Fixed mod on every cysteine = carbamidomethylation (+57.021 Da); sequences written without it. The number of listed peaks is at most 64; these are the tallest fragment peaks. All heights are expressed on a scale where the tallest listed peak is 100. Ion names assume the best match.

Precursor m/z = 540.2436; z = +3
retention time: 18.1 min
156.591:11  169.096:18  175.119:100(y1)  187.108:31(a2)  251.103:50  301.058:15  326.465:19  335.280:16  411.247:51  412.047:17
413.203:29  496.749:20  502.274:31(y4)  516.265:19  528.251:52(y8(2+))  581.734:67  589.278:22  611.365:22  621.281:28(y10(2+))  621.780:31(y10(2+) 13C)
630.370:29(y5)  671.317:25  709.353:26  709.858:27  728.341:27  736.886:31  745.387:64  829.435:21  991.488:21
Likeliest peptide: VDYGEYM[+15.9949]DKNNVR [0.99]
Elemental formula: C68H103N19O25S; Calculated monoisotopic mass: 1617.7093 Da; Mass error: -0.2 ppm; Explained intensity: 33%; Bonds covered: 5 of 12; Organism: Mus musculus; Neutral mass: 1617.709 Da

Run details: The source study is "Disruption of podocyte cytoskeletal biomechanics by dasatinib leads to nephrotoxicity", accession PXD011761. The sample is from Mus musculus. The sample: strain: conditionally immortalized mouse podocyte line; material: differentiated podocytes (cultured cells); treatment: dasatinib; dose: 2 µM; time: 1 h treatment; extract: phosphotyrosine immunoprecipitation, in-gel trypsin digest. Proteins were subjected to digestion with trypsin. Instrument used: Q Exactive.